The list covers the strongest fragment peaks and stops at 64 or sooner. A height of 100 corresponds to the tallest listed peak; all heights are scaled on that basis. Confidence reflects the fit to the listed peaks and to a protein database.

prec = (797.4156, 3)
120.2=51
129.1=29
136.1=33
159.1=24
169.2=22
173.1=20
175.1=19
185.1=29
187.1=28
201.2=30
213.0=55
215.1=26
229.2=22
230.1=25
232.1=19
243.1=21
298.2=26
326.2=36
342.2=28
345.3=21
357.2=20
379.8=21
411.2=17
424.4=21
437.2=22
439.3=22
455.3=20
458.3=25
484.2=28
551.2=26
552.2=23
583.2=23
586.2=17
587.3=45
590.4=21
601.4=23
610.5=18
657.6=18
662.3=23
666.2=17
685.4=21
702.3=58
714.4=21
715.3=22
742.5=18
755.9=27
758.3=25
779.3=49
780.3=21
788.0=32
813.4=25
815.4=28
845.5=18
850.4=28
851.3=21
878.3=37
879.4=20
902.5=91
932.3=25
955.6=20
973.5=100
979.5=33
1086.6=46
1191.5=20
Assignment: MYKENIAEPDILASLDELIGR [99%]
Calculated mass: 2389.2199 Da; Share of listed intensity explained: 38%; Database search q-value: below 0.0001; Measured neutral mass: 2389.225 Da; Residues whose order the peaks leave open: M1-N5, P9-D10
Ions assigned:
136.1 → immonium Y
173.1 → y3^2+
175.1 → y1
215.1 → y2-17
232.1 → y2
345.3 → y3
458.3 → y4
587.3 → y5
666.2 → b5
702.3 → y6
779.3 → b6
780.3 → b6 isotope
815.4 → y7
850.4 → b7
902.5 → y8
973.5 → y9
979.5 → b8
1086.6 → y10
1191.5 → b10

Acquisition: The sample was obtained from Salmonella phage SPN3US. Cells pelleted, boiled in SDS buffer, separated on 12% SDS-PAGE, each lane cut into six slices, reduced (TCEP), alkylated (iodoacetamide), trypsin digested in gel; HPLC-ESI-MS/MS on Orbitrap Fusion Lumos. Recorded for this sample: material: cells; medium: M9CA medium with glucose. Proteolysis: trypsin. MS/MS acquired on Orbitrap Fusion Lumos. The fragment scans are low resolution (about ±0.5 m/z).